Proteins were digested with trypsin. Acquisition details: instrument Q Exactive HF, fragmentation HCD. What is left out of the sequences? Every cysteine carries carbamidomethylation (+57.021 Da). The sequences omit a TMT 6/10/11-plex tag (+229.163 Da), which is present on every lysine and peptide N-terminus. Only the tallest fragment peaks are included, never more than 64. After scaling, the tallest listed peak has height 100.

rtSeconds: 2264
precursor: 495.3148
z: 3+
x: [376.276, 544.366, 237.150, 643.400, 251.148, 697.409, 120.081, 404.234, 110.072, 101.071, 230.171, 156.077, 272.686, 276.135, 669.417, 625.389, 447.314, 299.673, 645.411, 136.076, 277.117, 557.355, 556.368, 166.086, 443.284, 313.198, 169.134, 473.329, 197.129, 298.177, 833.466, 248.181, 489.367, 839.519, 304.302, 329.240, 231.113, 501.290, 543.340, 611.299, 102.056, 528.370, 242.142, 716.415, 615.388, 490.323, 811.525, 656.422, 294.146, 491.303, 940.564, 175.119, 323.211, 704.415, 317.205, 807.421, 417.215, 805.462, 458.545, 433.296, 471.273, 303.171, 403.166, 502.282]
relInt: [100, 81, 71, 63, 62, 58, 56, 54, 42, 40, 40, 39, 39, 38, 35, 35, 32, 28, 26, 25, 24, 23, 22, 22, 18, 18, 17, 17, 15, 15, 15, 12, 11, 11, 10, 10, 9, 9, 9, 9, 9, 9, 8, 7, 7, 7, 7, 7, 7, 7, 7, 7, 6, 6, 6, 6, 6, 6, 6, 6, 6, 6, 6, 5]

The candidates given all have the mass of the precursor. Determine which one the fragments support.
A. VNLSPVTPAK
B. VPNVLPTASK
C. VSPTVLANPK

Answer: A
How many b and y ions does each candidate match? 12 for A, 2 for B and 3 for C.

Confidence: 99%
Labelled peaks: 376.28 -> y(1), 544.37 -> y(3), 643.40 -> b(4), 230.17 -> whole tag, 272.69 -> y(3)²⁺, 625.39 -> b(4)-H2O, 447.31 -> y(2), 645.41 -> y(4), 556.37 -> b(3), 443.28 -> b(2), 298.18 -> internal LSP, 839.52 -> b(6), 329.24 -> b(1), 528.37 -> a(3), 811.53 -> a(6), 940.56 -> b(7), 323.21 -> y(4)²⁺